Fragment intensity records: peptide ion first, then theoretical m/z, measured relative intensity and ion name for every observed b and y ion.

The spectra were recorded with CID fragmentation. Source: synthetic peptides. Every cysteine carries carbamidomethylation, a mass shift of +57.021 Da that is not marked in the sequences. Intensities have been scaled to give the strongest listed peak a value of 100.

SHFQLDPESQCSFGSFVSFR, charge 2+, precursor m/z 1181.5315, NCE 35
372.167	3	b3
409.219	4	y3
500.225	4	b4
508.288	6	y4
585.265	3	b10^2
613.309	4	b5
655.356	8	y5
661.303	2	y11^2
665.280	2	b11^2
704.819	2	y12^2
728.336	45	b6
742.388	2	y6
769.341	2	y13^2
799.410	12	y7
810.841	3	b14^2
817.867	3	y14^2
825.389	2	b7
854.357	4	b15^2
875.380	6	y15^2
927.891	5	b16^2
931.923	3	y16^2
946.478	4	y8
954.432	12	b8
977.425	2	b17^2
995.952	2	y17^2
1020.941	4	b18^2
1033.510	22	y9
1041.464	3	b9
1069.486	6	y18^2
1094.476	2	b19^2
1138.016	17	y19^2
1169.522	3	b10
1193.541	7	y10
1321.599	9	y11
1329.553	2	b11
1408.631	19	y12
1416.585	2	b12
1537.674	17	y13
1563.653	8	b13
1620.675	2	b14
1634.727	100	y14
1707.707	2	b15
1749.754	23	y15
1854.775	4	b16
1862.838	8	y16
1953.844	8	b17
1990.896	4	y17

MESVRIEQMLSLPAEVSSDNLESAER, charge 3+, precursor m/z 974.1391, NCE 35
304.162	3	y2
375.199	4	y3
462.231	25	y4
467.217	1	y8^2
487.242	2	b8^2
510.733	2	y9^2
552.762	9	b9^2
554.249	2	y10^2
591.273	24	y5
603.292	3	b5
603.784	4	y11^2
609.305	6	b10^2
652.820	18	b11^2
668.305	2	y12^2
703.823	2	y13^2
704.357	10	y6
709.363	10	b12^2
716.376	4	b6
752.350	100	y14^2
757.889	5	b13^2
793.407	6	b14^2
808.892	15	y15^2
818.400	24	y7
845.419	14	b7
852.408	12	y16^2
857.929	9	b15^2
907.463	13	b16^2
908.950	11	y17^2
933.427	39	y8
950.979	16	b17^2
994.495	4	b18^2
1020.459	51	y9
1038.499	4	y19^2
1052.008	3	b19^2
1104.518	12	b9
1107.491	93	y10
1109.030	18	b20^2
1159.563	6	y21^2
1165.572	24	b21^2
1206.560	28	y11
1217.602	19	b10
1230.093	36	b22^2
1237.613	4	y22^2
1273.609	11	b23^2
1287.147	10	y23^2
1304.634	18	b11
1309.128	12	b24^2
1330.663	7	y24^2
1335.602	11	y12
1373.649	17	b25^2
1406.639	4	y13
1417.718	84	b12
1503.692	65	y14
1585.808	2	b14
1616.776	3	y15
1703.808	4	y16
1714.850	2	b15

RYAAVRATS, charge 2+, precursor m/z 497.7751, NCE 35
207.098	9	y2
281.161	2	b5^2
320.172	4	b2
338.193	4	y7^2
359.211	100	b6^2
391.209	8	b3
394.730	15	b7^2
419.725	2	y8^2
434.236	8	y4
445.254	83	b8^2
462.246	34	b4
533.304	21	y5
561.314	51	b5
604.341	19	y6
675.378	64	y7
838.442	92	y8

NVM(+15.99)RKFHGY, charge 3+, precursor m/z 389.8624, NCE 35
182.081	22	y1
214.119	10	b2
239.103	29	y2
323.179	4	b5^2
326.166	8	y5^2
361.154	2	b3
376.162	6	y3
404.217	6	y6^2
465.242	69	b7^2
477.734	100	y7^2
493.753	55	b8^2
517.255	6	b4
523.230	18	y4
527.269	59	y8^2

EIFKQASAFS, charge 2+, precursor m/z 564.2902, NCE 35
243.134	22	b2
253.118	22	y2
324.155	3	y3
359.200	1	b6^2
390.202	7	b3
411.187	10	y4
438.235	13	b8^2
443.227	5	y8^2
482.225	5	y5
499.769	3	y9^2
511.769	100	b9^2
518.297	8	b4
610.283	5	y6
646.356	6	b5
717.393	29	b6
738.378	10	y7
804.425	16	b7
875.462	73	b8
885.446	58	y8
1022.531	5	b9

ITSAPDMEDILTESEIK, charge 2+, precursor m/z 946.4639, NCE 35
373.208	3	b4
476.271	7	y4
585.288	1	b6
605.314	6	y5
706.362	19	y6
716.328	2	b7
760.363	58	y13^2
795.882	15	y14^2
819.446	18	y7
839.398	13	y15^2
845.371	2	b8
889.922	6	y16^2
932.530	7	y8
960.398	2	b9
1047.557	15	y9
1073.482	4	b10
1176.599	15	y10
1186.566	4	b11
1307.640	8	y11
1416.656	2	b13
1422.667	5	y12
1519.720	100	y13
1590.757	5	y14
1632.731	1	b15
1677.789	8	y15
1745.815	2	b16